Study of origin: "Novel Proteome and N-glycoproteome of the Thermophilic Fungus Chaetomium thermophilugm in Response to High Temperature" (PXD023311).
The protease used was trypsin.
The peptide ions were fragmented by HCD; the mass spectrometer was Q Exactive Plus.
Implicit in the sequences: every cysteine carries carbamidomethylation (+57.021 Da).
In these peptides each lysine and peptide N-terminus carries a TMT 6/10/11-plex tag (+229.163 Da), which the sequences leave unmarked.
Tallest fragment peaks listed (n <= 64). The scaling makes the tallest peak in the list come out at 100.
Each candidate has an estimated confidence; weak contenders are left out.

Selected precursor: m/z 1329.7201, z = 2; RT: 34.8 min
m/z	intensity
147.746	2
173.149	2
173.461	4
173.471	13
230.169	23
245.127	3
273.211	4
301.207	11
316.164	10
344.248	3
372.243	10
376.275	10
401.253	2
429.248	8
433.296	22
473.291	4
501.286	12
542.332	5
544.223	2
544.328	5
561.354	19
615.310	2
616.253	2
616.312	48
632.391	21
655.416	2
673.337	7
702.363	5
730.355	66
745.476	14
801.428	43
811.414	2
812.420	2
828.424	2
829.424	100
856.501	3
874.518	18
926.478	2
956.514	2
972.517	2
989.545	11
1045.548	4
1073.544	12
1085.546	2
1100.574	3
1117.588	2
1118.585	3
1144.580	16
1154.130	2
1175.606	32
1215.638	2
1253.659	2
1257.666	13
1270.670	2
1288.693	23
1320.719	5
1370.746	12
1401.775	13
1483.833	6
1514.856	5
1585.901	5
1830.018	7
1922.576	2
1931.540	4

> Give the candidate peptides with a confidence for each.
AAEDGGVPFALILGEDELAQGK - 99%

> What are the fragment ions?
  376.275 y1
  433.296 y2
  561.354 y3
  632.391 y4
  745.476 y5
  874.518 y6
  989.545 y7
  1118.585 y8
  1175.606 y9
  1288.693 y10
  1401.775 y11
  1514.856 y12
  1585.901 y13
  1830.018 y15
  301.207 b1
  372.243 b2
  501.286 b3
  616.312 b4
  673.337 b5
  730.355 b6
  829.424 b7
  926.478 b8
  1073.544 b9
  1144.580 b10
  1257.666 b11
  1370.746 b12
  1483.833 b13
  544.328 y3-NH3
  856.501 y6-H2O
  972.517 y7-NH3
  1100.574 y8-H2O
  1270.670 y10-H2O
  811.414 b7-H2O
  273.211 a1
  344.248 a2
  473.291 a3
  702.363 a6
  801.428 a7
  1045.548 a9
  1320.719 prec-H2O 2+
  245.127 int(PF)
  316.164 int(PFA)
  429.248 int(PFAL)
  542.332 int(PFALI)
  655.416 int(PFALIL)
  230.169 tag ion
  812.420 b7-H2O isotope

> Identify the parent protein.
Histidine--tRNA ligase, mitochondrial (CTHT_0057790, G0SCM8, Chaetomium thermophilum), residues 433 to 454.

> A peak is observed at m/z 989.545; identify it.
For m/z 989.545, the assignment is y7: the last 7 residues (DELAQGK), charge 1+.

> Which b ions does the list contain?
b1, b2, b3, b4, b5, b6, b7, b8, b9, b10, b11, b12 and b13.

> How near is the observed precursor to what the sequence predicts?
The error is -2.3 ppm, given a calculated m/z of 1329.7232.